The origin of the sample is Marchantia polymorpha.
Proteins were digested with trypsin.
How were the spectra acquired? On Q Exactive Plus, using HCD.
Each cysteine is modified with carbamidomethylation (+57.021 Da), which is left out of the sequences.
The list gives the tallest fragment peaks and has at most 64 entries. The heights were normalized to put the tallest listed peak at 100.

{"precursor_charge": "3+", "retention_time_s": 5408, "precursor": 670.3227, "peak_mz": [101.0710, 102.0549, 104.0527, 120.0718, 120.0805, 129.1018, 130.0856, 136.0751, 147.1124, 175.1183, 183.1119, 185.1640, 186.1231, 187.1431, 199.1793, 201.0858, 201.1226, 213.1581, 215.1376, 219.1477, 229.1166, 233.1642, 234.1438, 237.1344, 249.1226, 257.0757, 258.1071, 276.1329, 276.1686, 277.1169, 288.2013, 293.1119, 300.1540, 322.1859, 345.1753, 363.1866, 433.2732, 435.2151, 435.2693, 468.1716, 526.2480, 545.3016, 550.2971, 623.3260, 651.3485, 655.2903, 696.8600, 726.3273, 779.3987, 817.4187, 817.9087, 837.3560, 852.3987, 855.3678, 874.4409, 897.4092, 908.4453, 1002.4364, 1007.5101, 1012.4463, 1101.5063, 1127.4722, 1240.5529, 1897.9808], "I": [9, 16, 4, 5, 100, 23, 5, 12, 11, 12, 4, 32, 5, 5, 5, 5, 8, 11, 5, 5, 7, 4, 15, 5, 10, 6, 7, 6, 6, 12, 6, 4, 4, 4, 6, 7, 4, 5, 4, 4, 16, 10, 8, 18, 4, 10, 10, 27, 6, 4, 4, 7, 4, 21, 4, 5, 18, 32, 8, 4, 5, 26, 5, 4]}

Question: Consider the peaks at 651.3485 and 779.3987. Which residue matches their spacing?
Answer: A residue mass of 128.0586, that of glutamine (Q), matches the observed gap of 128.0502.

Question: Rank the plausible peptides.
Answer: FKDIFQEVFEAEYESK
Confidence: secure

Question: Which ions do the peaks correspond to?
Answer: 101.0710 immonium Q | 102.0549 immonium E | 120.0805 immonium F | 129.1018 y1-H2O | 130.0856 y1-NH3 | 136.0751 immonium Y | 147.1124 y1 | 201.0858 int. EA | 201.1226 int. DI-CO | 229.1166 int. DI | 234.1438 y2 | 249.1226 int. FE-CO | 258.1071 int. QE | 276.1329 int. FQ | 276.1686 b2 | 277.1169 int. FE | 293.1119 int. EY | 345.1753 y3-H2O | 363.1866 y3 | 526.2480 y4 | 651.3485 b5 | 655.2903 y5 | 726.3273 y6 | 779.3987 b6 | 837.3560 y7-H2O | 855.3678 y7 | 908.4453 b7 | 1002.4364 y8 | 1007.5101 b8 | 1101.5063 y9

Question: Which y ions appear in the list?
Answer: y1, y2, y3, y4, y5, y6, y7, y8 and y9.

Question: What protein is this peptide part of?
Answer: isocitrate dehydrogenase (NADP(+)) (AXG93_4242s1020, A0A176VVJ8), residues 368 to 383; number of other genes with the same peptide: 1.